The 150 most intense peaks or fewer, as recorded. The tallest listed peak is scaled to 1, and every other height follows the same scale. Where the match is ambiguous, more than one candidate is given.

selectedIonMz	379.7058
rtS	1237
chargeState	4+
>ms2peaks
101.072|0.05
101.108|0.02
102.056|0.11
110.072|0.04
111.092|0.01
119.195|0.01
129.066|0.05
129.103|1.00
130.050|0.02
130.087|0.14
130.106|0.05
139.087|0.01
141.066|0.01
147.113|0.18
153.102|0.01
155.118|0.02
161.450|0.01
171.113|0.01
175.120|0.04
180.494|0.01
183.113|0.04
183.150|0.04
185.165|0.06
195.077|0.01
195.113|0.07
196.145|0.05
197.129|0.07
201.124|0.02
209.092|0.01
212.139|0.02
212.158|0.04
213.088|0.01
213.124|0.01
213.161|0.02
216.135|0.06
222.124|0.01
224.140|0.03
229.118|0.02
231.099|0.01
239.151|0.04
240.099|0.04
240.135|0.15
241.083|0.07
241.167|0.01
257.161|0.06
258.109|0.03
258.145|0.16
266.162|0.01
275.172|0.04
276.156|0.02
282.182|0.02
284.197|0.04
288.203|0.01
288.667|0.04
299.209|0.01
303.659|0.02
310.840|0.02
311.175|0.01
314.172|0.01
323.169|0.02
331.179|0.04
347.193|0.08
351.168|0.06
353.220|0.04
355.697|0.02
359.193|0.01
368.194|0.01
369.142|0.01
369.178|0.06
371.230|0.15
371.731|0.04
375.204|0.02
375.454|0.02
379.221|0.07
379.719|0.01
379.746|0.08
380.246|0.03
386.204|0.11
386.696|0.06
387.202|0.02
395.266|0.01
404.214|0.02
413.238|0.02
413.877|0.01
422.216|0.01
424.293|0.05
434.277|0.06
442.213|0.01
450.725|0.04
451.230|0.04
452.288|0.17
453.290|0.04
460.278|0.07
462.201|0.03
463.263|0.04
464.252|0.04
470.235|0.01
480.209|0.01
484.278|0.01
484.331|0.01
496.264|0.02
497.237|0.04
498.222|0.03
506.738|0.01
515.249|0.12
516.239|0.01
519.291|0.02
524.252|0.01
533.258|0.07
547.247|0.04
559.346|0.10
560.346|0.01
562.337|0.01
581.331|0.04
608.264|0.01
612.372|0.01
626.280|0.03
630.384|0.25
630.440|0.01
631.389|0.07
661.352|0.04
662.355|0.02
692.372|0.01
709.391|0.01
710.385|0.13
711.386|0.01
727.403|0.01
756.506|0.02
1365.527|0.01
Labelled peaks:
ion	m/z
a1	101.072
imm K	101.108
imm E	102.056
y1-H2O	129.103
y1-NH3	130.087
y1-H2O+i	130.106
y1	147.113
b2-H2O	224.140
y2-H2O	257.161
y2-NH3	258.145
y2	275.172
y5(2+)	331.179
b3-NH3	353.220
parent-H2O(4+)	375.204
parent-NH3(4+)	375.454
y3-H2O	386.204
y6-NH3(2+)	386.696
y6-NH3(2+)+i	387.202
y3	404.214
y7-H2O(2+)	450.725
y7-H2O(2+)+i	451.230
b4-NH3	452.288
b4-NH3+i	453.290
y4-H2O	515.249
y8(2+)	524.252
y4	533.258
b5-NH3	581.331
y5	661.352
y5+i	662.355
b6-H2O	709.391
b6	727.403
Putative IDs:
* QLKVEEQKEEQK: high
Modifications: none
Molecular formula: C64H110N18O24
Monoisotopic mass: 1514.7940 Da
Error: +0.0 ppm
Backbone bonds with an ion: 7 of 11
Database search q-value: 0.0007
From protein: Cell division cycle and apoptosis regulator protein 1 (CCAR1, Q8IX12)
Protein's organism: Homo sapiens
Precursor neutral mass: 1514.794 Da
Order taken from the database: Q1-V4

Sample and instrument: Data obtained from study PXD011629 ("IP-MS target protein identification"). Recorded for this sample: material: SDS-PAGE gel band of immunoprecipitate; treatment: immunoprecipitation with monoclonal antibody; extract: antibody pull-down, in-gel digest. The digesting enzyme was trypsin. Fragmentation was carried out by HCD.